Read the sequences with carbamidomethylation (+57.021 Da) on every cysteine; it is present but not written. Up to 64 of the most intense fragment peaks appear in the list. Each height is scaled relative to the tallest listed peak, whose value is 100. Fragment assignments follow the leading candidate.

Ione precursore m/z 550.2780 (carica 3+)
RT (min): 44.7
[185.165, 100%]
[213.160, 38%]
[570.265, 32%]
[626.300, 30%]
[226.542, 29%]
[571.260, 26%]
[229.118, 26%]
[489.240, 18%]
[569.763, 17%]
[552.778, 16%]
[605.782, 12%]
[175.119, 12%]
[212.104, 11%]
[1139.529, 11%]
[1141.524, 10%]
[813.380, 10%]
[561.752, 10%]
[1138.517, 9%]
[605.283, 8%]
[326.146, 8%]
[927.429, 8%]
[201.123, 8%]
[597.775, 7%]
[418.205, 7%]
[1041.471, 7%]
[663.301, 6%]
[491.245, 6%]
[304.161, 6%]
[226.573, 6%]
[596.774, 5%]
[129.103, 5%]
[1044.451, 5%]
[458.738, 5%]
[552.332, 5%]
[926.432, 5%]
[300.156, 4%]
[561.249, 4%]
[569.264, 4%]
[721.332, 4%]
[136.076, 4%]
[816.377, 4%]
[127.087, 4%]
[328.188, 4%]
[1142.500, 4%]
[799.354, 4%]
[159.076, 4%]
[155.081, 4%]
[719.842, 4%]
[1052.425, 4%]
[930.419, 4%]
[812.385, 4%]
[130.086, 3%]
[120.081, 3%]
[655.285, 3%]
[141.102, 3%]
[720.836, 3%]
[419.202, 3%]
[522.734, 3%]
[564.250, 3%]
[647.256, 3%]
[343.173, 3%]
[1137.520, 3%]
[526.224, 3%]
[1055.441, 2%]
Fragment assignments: y1 = 175.119 | y2 = 304.161 | y3 = 418.205 | y4 = 489.240 | y5 = 626.300 | y6 = 812.385 | y9 = 1137.520 | y9++ = 569.264 | b2 = 213.160 | a2 = 185.165 | int. LDA = 300.156 | int. PNN = 326.146 | int. VLD = 328.188
Match: LVLDAPNNWHANER [99%]
PTMs: none | Chemical formula: C72H109N23O22 | Monoisotopic mass: 1647.8118 Da | Error: +0.3 ppm | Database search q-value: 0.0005 | Source protein: Yeast cell wall synthesis Kre9/Knh1-like N-terminal domain-containing protein (FOMPIDRAFT_1025419, S8DSU7) | Position in protein: 18-31 | Neutral mass: 1647.812 Da | Termini: one end was not made by the enzyme

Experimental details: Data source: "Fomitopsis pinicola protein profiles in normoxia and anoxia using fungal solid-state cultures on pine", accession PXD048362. The sample under study is from Fomitopsis pinicola. Peptides were generated by digestion with trypsin. The instrument was Orbitrap Exploris 480.